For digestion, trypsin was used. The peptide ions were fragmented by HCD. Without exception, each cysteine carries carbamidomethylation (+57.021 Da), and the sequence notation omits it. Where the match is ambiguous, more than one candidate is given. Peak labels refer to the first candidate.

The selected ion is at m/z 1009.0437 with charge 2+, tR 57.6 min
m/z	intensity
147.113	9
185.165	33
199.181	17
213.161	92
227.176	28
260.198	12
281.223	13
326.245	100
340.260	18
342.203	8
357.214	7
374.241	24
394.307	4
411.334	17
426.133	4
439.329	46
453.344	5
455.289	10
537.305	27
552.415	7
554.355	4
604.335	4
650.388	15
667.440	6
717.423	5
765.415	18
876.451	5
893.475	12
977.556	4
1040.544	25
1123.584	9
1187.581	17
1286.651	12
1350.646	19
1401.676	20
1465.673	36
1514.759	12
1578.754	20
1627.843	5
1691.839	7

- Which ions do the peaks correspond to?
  {"147.113": "y1", "185.165": "a2", "199.181": "IL-CO internal", "213.161": "b2", "227.176": "IL internal", "260.198": "y2", "326.245": "b3", "340.260": "ILL internal", "342.203": "LLD internal", "357.214": "y3-NH3", "374.241": "y3", "411.334": "a4", "426.133": "DYM(+15.99) internal", "439.329": "b4", "455.289": "ILLD internal", "537.305": "y4", "552.415": "b5", "650.388": "y5", "667.440": "b6", "765.415": "y6", "876.451": "y7-NH3", "893.475": "y7", "1040.544": "y8", "1123.584": "y9-CH4SO", "1187.581": "y9", "1286.651": "y10-CH4SO", "1350.646": "y10", "1401.676": "y11-CH4SO", "1465.673": "y11", "1514.759": "y12-CH4SO", "1578.754": "y12", "1627.843": "y13-CH4SO", "1691.839": "y13"}

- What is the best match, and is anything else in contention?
  IVILLDYM(+15.99)FQDLYNLK
Certainty: 0.99

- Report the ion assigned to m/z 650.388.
  The annotation at m/z 650.388 is y5, which stands for the last 5 residues (LYNLK), charge 1+.

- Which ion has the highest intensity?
  The peak at m/z 326.245 comes from b3, that is, the first 3 residues (IVI), charge 1+.